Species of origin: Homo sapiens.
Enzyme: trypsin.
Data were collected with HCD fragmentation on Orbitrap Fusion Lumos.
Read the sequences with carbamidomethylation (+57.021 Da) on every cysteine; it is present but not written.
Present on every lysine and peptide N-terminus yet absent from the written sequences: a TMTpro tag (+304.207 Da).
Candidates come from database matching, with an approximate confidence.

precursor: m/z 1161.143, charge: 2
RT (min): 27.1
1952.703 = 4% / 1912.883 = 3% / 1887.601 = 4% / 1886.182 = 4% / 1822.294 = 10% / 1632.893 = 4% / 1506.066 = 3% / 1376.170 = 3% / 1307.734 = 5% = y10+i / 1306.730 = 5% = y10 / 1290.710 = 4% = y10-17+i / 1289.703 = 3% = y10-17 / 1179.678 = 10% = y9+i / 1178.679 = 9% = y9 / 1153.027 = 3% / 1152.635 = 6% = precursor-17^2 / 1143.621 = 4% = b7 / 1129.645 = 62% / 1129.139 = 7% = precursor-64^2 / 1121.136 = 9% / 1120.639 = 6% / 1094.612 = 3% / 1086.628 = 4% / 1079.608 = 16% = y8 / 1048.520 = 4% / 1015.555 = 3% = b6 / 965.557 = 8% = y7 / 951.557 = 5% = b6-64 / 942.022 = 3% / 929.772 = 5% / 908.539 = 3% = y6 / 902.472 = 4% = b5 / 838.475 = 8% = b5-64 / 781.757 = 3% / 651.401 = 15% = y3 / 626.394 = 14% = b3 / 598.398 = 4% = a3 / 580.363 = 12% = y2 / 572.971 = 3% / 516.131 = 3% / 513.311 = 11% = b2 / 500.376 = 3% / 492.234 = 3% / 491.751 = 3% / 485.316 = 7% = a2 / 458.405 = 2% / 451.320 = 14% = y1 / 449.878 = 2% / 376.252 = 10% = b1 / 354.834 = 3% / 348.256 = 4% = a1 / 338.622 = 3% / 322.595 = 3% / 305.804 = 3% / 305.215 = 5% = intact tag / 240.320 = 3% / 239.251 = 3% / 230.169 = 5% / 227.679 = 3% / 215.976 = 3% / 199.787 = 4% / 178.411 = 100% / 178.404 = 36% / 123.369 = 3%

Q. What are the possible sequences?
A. AHLM[Oxidation]EIQVNGGTVAEK, probability 99%

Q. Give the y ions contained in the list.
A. y1, y2, y3, y6, y7, y8, y9 and y10.